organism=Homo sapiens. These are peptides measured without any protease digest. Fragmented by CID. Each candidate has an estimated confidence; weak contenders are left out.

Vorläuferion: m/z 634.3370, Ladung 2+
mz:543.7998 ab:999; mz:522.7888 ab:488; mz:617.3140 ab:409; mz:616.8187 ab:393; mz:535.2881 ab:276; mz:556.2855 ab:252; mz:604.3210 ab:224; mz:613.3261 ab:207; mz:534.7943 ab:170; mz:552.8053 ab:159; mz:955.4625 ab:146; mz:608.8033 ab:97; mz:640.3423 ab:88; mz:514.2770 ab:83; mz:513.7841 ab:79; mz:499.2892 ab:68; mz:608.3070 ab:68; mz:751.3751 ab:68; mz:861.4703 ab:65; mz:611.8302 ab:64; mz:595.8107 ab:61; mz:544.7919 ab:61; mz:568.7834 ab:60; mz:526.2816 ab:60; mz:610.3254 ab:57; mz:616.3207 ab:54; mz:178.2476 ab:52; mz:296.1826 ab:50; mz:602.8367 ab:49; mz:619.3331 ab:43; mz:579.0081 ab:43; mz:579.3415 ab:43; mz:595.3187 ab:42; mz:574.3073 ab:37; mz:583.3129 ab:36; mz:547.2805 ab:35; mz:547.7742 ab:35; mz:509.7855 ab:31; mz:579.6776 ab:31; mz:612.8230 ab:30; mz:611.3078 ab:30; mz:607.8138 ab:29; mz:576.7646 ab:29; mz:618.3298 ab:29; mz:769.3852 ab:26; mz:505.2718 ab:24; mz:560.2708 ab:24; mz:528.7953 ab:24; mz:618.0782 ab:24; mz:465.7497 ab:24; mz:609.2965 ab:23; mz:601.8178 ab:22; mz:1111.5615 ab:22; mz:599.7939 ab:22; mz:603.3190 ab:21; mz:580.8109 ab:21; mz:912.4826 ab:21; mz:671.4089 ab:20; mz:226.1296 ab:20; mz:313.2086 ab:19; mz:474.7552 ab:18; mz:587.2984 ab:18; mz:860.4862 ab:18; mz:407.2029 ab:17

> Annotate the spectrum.
y5 at 640.3423, y6 at 769.3852, y7 at 955.4625, y8 at 1111.5615, y8^2+ at 556.2855, b2 at 313.2086, b3 at 499.2892, b7^2+ at 465.7497, b8^2+ at 543.7998, y3-18 at 407.2029, y6-18 at 751.3751, y8-18^2+ at 547.2805, y8-17^2+ at 547.7742, b2-17 at 296.1826, b4-18 at 610.3254, b4-17 at 611.3078, b7-18 at 912.4826, b8-18^2+ at 534.7943, b8-17^2+ at 535.2881

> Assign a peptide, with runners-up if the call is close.
- RRWEKSSRY 99%

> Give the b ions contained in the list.
b2, b3, b7 and b8.